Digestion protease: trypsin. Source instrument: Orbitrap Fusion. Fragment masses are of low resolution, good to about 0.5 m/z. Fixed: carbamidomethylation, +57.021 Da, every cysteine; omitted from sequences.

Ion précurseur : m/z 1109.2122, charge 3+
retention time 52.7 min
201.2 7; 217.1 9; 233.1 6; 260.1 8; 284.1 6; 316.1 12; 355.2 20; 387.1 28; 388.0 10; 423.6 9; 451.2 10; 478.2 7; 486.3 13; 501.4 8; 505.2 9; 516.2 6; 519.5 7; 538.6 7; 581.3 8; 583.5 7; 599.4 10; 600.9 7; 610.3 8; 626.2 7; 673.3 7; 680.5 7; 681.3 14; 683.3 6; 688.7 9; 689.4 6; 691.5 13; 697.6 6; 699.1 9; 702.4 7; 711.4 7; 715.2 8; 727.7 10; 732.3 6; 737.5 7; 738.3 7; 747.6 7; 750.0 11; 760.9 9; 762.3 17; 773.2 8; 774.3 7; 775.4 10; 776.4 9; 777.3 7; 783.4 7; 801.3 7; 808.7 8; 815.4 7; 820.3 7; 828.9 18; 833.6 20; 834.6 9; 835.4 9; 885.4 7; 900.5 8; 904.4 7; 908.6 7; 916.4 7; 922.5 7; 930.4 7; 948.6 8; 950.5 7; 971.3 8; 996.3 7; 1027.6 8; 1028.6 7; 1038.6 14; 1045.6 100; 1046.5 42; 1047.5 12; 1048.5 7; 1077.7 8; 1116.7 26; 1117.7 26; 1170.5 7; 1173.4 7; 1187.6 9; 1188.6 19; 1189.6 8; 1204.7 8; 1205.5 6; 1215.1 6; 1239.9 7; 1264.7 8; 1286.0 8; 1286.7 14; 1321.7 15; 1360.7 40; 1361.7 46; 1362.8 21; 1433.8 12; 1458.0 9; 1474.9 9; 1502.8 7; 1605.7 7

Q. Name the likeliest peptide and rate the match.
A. {"VTDAVLDSEQEVFISSMNPFAPDAASVASSIK": 0.99}

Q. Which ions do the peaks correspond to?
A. {"1045.6": "y11", "1361.7": "b26(2+)", "1046.5": "y11 isotope", "1360.7": "y14", "1116.7": "y12", "833.6": "y9", "1286.7": "b12", "691.5": "y7", "486.3": "b5", "1433.8": "b13", "316.1": "b3", "599.4": "b6", "1187.6": "b11", "1474.9": "y15", "834.6": "y9 isotope", "948.6": "y10", "1027.6": "y11-H2O", "801.3": "b8", "930.4": "b9", "673.3": "y7-H2O", "783.4": "b8-H2O", "201.2": "b2", "1170.5": "b11-NH3"}

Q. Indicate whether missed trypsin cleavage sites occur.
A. The peptide contains none.

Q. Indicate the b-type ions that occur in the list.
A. b2, b3, b5, b6, b8, b9, b11, b12, b13 and b26.